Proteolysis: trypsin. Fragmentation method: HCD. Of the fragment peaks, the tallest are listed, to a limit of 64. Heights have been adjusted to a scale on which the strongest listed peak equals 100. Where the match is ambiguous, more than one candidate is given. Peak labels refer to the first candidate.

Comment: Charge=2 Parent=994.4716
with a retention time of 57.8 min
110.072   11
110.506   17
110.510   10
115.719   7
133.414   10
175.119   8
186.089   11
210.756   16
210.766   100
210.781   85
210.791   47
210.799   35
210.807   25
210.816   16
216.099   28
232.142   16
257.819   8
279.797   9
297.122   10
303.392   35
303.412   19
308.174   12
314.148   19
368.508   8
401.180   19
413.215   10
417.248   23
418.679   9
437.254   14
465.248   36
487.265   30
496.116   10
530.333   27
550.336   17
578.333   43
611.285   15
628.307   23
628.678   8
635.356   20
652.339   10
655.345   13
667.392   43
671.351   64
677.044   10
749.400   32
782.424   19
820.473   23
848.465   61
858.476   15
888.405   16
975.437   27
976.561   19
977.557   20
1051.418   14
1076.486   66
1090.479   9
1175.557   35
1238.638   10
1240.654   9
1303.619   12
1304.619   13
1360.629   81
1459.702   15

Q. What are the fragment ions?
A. 175.12 y1, 216.10 b2, 232.14 y2, 314.15 QGQ internal, 401.18 b4, 413.22 GQQV internal, 487.27 y5, 611.29 b6-NH3, 628.31 b6, 671.35 y7, 888.41 y9, 975.44 y10, 1076.49 y11, 1175.56 y12, 1303.62 y13, 1304.62 y13 13C, 1360.63 y14, 1459.70 y15

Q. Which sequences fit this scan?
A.
1) SQGQQVGQVTSGC[Carbamidomethyl]PSPSAGR - secure, 99%

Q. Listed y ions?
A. y1, y2, y5, y7, y9, y10, y11, y12, y13, y14 and y15.

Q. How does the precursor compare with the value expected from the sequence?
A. The calculated m/z is 994.4662, so the error is +5.5 ppm.

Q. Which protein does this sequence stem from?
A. Aminomethyltransferase (Gcst, Q5BII9), residues 343 to 362.

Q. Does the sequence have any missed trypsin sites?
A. Missed sites: 0.